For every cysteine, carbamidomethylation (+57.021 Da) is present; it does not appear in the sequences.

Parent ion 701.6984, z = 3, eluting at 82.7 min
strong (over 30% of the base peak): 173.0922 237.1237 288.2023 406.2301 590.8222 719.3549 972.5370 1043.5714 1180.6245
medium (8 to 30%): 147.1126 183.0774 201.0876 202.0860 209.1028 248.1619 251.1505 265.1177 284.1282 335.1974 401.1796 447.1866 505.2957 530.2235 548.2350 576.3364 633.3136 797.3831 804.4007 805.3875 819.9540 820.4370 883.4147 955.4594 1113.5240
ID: EATYTMLLHAGPEIAVASTK (confidence 0.99)
Modified residues: none; Precursor mass error: +0.8 ppm; Intensity explained: 70%; Backbone bonds with an ion: 11 of 19; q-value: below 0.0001; From protein: Glutamine--fructose-6-phosphate aminotransferase [isomerizing] (glmS, Q8DTY0); Taxon: Streptococcus mutans; Order taken from the database: E1-A2, T3-Y4, T5-L8, G11-I14
Ions assigned:
147.11 → y1
173.09 → a2
183.08 → b2-H2O
201.09 → b2
209.10 → internal-HA
237.12 → internal-TY-CO
248.16 → y2
251.15 → internal-LH
265.12 → internal-TY
284.13 → b3-H2O
335.20 → y3
406.23 → y4
447.19 → b4-H2O
505.30 → y5
548.24 → b5-H2O
576.34 → y6
590.82 → y12 2+
819.95 → y16 2+
972.54 → y10
1043.57 → y11
1113.52 → b10-H2O
1180.62 → y12

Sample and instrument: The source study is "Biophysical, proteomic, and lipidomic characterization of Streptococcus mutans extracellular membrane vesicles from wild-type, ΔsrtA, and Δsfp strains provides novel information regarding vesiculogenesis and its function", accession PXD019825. The biological material was derived from Streptococcus mutans serotype C. Sample details: material: cytoplasmic membrane; medium: Terleckyj defined medium; genotype: sfp deletion. Protease: trypsin. The experiment used Q Exactive HF as its mass spectrometer.